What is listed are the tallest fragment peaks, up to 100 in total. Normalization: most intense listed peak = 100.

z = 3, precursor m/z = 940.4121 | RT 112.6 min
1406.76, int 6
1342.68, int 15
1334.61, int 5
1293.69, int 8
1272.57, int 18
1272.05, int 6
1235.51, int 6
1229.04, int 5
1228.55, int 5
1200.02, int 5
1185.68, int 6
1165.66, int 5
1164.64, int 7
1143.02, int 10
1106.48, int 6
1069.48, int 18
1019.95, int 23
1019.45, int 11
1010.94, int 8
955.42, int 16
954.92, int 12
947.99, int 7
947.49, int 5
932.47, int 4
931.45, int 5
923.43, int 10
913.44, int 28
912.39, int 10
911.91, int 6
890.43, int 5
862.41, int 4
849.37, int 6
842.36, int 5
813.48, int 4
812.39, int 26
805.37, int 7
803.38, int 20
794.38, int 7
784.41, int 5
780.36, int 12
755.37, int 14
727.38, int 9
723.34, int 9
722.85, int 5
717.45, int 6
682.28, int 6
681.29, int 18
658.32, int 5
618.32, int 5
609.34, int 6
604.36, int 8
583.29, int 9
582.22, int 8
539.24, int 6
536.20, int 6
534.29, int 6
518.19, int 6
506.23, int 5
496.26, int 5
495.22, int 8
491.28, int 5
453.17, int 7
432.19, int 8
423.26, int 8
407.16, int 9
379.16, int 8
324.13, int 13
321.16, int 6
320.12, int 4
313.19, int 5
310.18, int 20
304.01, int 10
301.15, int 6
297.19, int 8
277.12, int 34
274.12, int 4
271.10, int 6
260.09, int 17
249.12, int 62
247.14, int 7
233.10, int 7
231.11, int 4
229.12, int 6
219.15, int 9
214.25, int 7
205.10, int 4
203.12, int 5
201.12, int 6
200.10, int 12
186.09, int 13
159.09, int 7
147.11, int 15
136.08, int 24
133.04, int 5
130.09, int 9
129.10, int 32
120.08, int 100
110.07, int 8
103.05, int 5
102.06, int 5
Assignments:
- 147.11: y1 +K
- 310.18: y2 +Y
- 423.26: y3 +L
- 583.29: y4 +C[Carbamidomethyl]
- 803.38: y6 +GY
- 658.32: y10(2+)
- 722.85: y11(2+) +E
- 780.36: y12(2+) +D
- 954.92: y15(2+) +SFD
- 1019.45: y16(2+) +E
- 1200.02: y19(2+) +DFV
- 1228.55: y20(2+) +G
- 1272.05: y21(2+) +S
- 277.12: b2 +FE
- 536.20: b5 +SGD
- 129.10: y1-18
- 130.09: y1-17
- 1010.94: y16-17(2+)
- 518.19: b5-18
- 249.12: a2
- 260.09: internal-SGD
- 320.12: internal-GDF
- 407.16: internal-SGDF
- 102.06: imm(E)
- 120.08: imm(F)
- 133.04: imm(C(cam))
- 136.08: imm(Y)
- 955.42: y15(2+) 13C
- 1019.95: y16(2+) 13C
Plausible peptides:
- FESGDFVESFDDERLQDGYC[Carbamidomethyl]LYK [near certain]
Molecular formula: C125H175N29O44S
Calculated mass: 2818.2068 Da
Precursor mass error: +2.7 ppm
Explained intensity: 47%
Bond coverage: 14 of 22

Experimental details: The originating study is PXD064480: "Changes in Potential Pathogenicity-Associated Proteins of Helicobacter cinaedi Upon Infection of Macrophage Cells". Source organism: Helicobacter cinaedi CCUG 18818 = ATCC BAA-847. The sample: strain: ATCC BAA-847. Proteolysis: trypsin. The peptides were measured on Q Exactive HF.